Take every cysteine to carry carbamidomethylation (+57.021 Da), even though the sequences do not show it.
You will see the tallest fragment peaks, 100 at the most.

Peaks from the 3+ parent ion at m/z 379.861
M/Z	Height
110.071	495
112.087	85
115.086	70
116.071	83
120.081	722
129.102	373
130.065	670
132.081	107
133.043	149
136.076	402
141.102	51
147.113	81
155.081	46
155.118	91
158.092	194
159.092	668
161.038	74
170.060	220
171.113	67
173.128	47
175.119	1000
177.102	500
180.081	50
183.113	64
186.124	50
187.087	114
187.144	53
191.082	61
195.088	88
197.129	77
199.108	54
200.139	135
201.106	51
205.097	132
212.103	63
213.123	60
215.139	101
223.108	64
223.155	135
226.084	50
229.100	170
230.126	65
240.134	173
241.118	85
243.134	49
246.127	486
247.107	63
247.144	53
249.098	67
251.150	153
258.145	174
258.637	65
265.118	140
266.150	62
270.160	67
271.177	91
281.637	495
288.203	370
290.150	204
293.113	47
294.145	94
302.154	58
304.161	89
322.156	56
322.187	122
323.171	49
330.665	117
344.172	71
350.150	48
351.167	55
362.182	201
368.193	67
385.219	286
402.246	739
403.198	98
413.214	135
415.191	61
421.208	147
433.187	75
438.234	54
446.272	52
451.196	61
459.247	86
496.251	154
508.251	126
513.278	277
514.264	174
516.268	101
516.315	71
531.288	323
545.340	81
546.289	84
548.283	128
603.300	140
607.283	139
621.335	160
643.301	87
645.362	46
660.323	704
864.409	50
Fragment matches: {"175.119": "y(1)", "402.246": "y(3)", "159.092": "imm W", "136.076": "imm Y", "288.203": "y(2)", "531.288": "y(4)", "385.219": "y(3)-17", "513.278": "y(4)-18", "158.092": "y(1)-17", "258.145": "b(2)", "514.264": "y(4)-17", "240.134": "b(2)-18", "421.208": "b(3)", "607.283": "b(4)", "403.198": "b(3)-18", "271.177": "y(2)-17", "112.087": "imm R-17", "241.118": "b(2)-17", "266.150": "y(4)^2"}
Shortlist:
1. KEYWENLR (0.99)
Modified residues: none; Monoisotopic mass: 1136.5615 Da; Taxon: Homo sapiens; Precursor neutral mass: 1136.561 Da; Order taken from the database: K1-E2

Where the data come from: The sample was obtained from Homo sapiens. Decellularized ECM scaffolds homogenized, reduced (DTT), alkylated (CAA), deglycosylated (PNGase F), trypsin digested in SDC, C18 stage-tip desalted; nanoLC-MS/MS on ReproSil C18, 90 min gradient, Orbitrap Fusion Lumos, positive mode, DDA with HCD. Protease used: trypsin. Peptides were fragmented with HCD and the spectra were recorded on Orbitrap Fusion Lumos.